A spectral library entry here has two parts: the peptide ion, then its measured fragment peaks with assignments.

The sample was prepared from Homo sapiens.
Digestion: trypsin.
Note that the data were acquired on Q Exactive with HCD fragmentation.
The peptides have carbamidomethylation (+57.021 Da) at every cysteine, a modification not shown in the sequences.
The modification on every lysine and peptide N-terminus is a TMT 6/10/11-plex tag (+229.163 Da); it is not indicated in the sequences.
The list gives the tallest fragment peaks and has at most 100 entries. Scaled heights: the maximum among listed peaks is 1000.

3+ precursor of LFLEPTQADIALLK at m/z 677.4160
120.081 / 348 = imm. F
157.134 / 32
158.092 / 40
171.113 / 52 = int PT-CO
175.119 / 190
181.097 / 77 = int PT-H2O
183.149 / 32
185.092 / 18
188.160 / 19
199.108 / 37 = int PT
201.123 / 67
207.113 / 101
211.145 / 33
213.087 / 19
230.114 / 42 = int TQ
230.170 / 394 = tag ion
231.098 / 39
235.108 / 17
240.098 / 17
242.114 / 19
248.181 / 92
255.145 / 16
277.118 / 38
288.203 / 41
297.120 / 17
300.156 / 36 = int ADI
309.156 / 64 = int PTQ-H2O
315.130 / 61 = int QAD
315.260 / 85 = a1
327.167 / 87 = int PTQ
343.254 / 220 = b1
375.235 / 78
375.273 / 38
376.276 / 562 = y1
408.245 / 38
430.286 / 51
442.776 / 20
448.243 / 17
456.340 / 18
462.328 / 54 = a2
465.288 / 48
489.361 / 450 = y2
490.324 / 412 = b2
495.221 / 35
504.277 / 102
510.321 / 18
513.232 / 150 = int PTQAD
517.311 / 32
520.803 / 33
543.371 / 41
547.312 / 19
556.321 / 16
575.413 / 67 = a3
602.403 / 17
602.445 / 254 = y3
603.407 / 336 = b3
612.392 / 37
613.837 / 18
615.331 / 42
630.397 / 57
633.333 / 86
660.429 / 129
673.482 / 283 = y4
675.371 / 40
680.444 / 19
704.458 / 87 = a4
716.451 / 20
717.450 / 382
727.447 / 191
731.448 / 37
732.451 / 1000 = b4
734.368 / 80
744.447 / 150
746.442 / 26
786.569 / 46 = y5
787.486 / 20
802.540 / 55
811.373 / 35
815.484 / 139
816.487 / 157
829.506 / 36 = b5
830.535 / 85
835.417 / 119
841.535 / 39
899.554 / 127
901.587 / 49 = y6
912.543 / 57 = b6-H2O
917.565 / 59
924.458 / 31
930.549 / 104 = b6
946.442 / 28
947.454 / 34
964.459 / 66
1099.645 / 34
1100.647 / 45
1111.527 / 30
1112.531 / 36
1198.570 / 42
1228.695 / 233
1244.673 / 155 = b9
Match probability: 0.99

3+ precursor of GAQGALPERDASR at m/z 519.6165
149.045 / 121
150.044 / 39
158.092 / 130 = y1-NH3
167.055 / 401
168.054 / 81
175.119 / 467 = y1
186.153 / 24
188.160 / 21
199.108 / 53 = int PE-CO
200.103 / 24 = int AQ
223.064 / 19
225.043 / 49
227.103 / 63 = int PE
229.650 / 49
230.170 / 264 = tag ion
239.095 / 65
240.097 / 81
243.647 / 115
245.124 / 18 = y2-NH3
248.180 / 186
255.109 / 19
257.124 / 55 = int AQG
262.151 / 21 = y2
268.141 / 19
271.176 / 45
272.158 / 66
281.050 / 64
287.191 / 94 = b1
288.203 / 316
299.062 / 1000
302.661 / 47 = y5²⁺
315.178 / 52 = y3-H2O
330.234 / 68 = a2
331.218 / 19
333.188 / 410 = y3
344.976 / 193
345.977 / 304
358.229 / 153 = b2
359.028 / 83
360.029 / 141
366.177 / 55
375.256 / 71
376.276 / 50
407.195 / 193 = y7-NH3²⁺
413.178 / 22
415.037 / 43
415.711 / 75 = y7²⁺
416.037 / 101
431.188 / 20 = y4-NH3
448.214 / 137 = y4
458.293 / 24 = a3
481.204 / 57
486.287 / 125 = b3
487.759 / 67
493.284 / 56
507.769 / 25 = y9²⁺
513.613 / 57 = precursor-H2O³⁺
515.315 / 39 = a4
536.275 / 21 = y10²⁺
543.309 / 606 = b4
555.317 / 24 = b9²⁺
564.324 / 53
576.837 / 51
586.350 / 300 = a5
587.290 / 96 = y5-NH3
600.311 / 23 = y11²⁺
612.831 / 170 = b10²⁺
614.346 / 685 = b5
634.349 / 18
664.338 / 82
673.327 / 63
674.315 / 51
677.869 / 70
680.309 / 25
691.346 / 49
691.858 / 73 = b12²⁺
699.435 / 81 = a6
699.858 / 98
700.358 / 190
700.861 / 255
716.330 / 150 = y6-NH3
727.431 / 172 = b6
752.292 / 261
752.359 / 21
770.379 / 189
788.391 / 64
795.369 / 19
796.361 / 23
813.385 / 544 = y7-NH3
830.408 / 68 = y7
882.355 / 20
883.461 / 19
884.373 / 40
885.366 / 43
926.472 / 50 = y8-NH3
1054.535 / 47 = y10-NH3
1055.524 / 41
1067.528 / 21
1068.530 / 24
1182.587 / 43 = y11-NH3
Match probability: 0.99

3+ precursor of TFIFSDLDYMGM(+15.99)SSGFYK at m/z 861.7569
120.081 / 196 = imm. F
124.040 / 84
136.076 / 600 = imm. Y
141.066 / 11
157.061 / 11
159.092 / 12
173.150 / 26
175.119 / 22
175.156 / 23
188.038 / 56
188.160 / 16
189.069 / 31 = int MG
201.124 / 56 = int DL-CO
203.067 / 39 = int SD
205.065 / 89 = int GM(+15.99)
214.082 / 32
217.065 / 16 = int M(+15.99)S-H2O
219.113 / 36
228.098 / 35
229.119 / 85 = int DL
229.167 / 20
230.171 / 396 = tag ion
235.075 / 38 = int M(+15.99)S
235.107 / 18 = int FS
248.181 / 43
251.103 / 59 = int DY-CO
267.117 / 42 = int YM-CO
272.106 / 19
273.212 / 18
274.085 / 32 = int GM(+15.99)S-H2O
279.098 / 25 = int DY
287.192 / 24
292.097 / 28 = int GM(+15.99)S
295.111 / 22 = int YM
303.223 / 35 = a1
316.150 / 23 = int SDL
331.218 / 151 = b1
332.125 / 42 = int FSD-H2O
336.105 / 24 = int MGM(+15.99)
343.254 / 19
344.145 / 45 = int DLD
350.135 / 29 = int FSD
351.166 / 16
352.133 / 42 = int YMG
361.118 / 25
369.723 / 53
375.273 / 23
376.276 / 588 = y1
404.233 / 19
405.127 / 11
413.240 / 21
431.178 / 73 = int SDLD
434.260 / 22
450.292 / 56 = a2
460.276 / 25 = b2-H2O
461.747 / 35
478.287 / 385 = b2
538.336 / 30
539.340 / 602 = y2
563.376 / 115 = a3
575.802 / 34
578.248 / 48
590.368 / 32
591.371 / 647 = b3
686.408 / 199 = y3
710.442 / 39 = a4
737.436 / 20
738.440 / 397 = b4
743.430 / 412 = y4
760.372 / 11
797.478 / 11 = a5
798.487 / 18
807.463 / 34 = b5-H2O
825.472 / 149 = b5
830.462 / 325 = y5
881.476 / 30
887.427 / 17
899.482 / 28 = y6-H2O
917.496 / 294 = y6
922.486 / 48 = b6-H2O
939.494 / 21
940.499 / 701 = b6
957.503 / 35
1000.531 / 45 = y7-CH4SO
1016.473 / 23
1039.541 / 28
1053.583 / 95 = b7
1057.554 / 261 = y8-CH4SO
1103.543 / 11 = y8-H2O
1121.552 / 53 = y8
1150.597 / 63 = b8-H2O
1167.609 / 38
1168.610 / 1000 = b8
1188.595 / 62 = y9-CH4SO
1303.679 / 58 = a9
1313.665 / 17 = b9-H2O
1331.673 / 163 = b9
1351.666 / 17 = y10-CH4SO
1462.717 / 26 = b10
1519.738 / 29 = b11
Match probability: 0.99